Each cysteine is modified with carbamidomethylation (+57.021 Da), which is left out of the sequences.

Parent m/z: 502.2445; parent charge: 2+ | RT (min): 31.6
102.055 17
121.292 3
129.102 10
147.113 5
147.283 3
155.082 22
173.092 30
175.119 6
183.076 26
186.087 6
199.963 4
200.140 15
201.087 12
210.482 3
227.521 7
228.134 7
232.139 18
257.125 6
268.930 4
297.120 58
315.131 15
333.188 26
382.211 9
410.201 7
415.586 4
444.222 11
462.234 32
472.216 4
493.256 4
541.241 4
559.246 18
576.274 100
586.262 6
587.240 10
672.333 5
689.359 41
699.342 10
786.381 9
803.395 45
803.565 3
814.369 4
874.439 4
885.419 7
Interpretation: EANLNETGR (confidence 0.99)
PTMs: none | Molecular formula: C39H66N14O17 | Monoisotopic mass: 1002.4730 Da | Error: +1.4 ppm | Bond coverage: 8 of 8 | Organism: Saccharomyces cerevisiae | Observed mass: 1002.474 Da
Fragment assignments: a1 102.055; a2 173.092; y1 175.119; b2-H2O 183.076; AN internal 186.087; NL-CO internal 200.140; b2 201.087; NL internal 228.134; y2 232.139; b3-H2O 297.120; b3 315.131; y3 333.188; b4-H2O 410.201; y4-H2O 444.222; y4 462.234; y5-NH3 559.246; y5 576.274; y6-NH3 672.333; y6 689.359; y7-NH3 786.381; y7 803.395; y8 874.439

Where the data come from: The specimen is from Saccharomyces cerevisiae. Mitochondria solubilised in digitonin for blue-native PAGE slices, or in Laemmli buffer for SDS-PAGE sections; in-gel tryptic digestion; nano-LC C18 reversed phase; Orbitrap Exploris 480, positive mode, data-dependent HCD MS/MS, label-free. Conditions of this sample: material: mitochondria. Proteolytic enzyme: trypsin. The spectra were recorded on Orbitrap Exploris 480.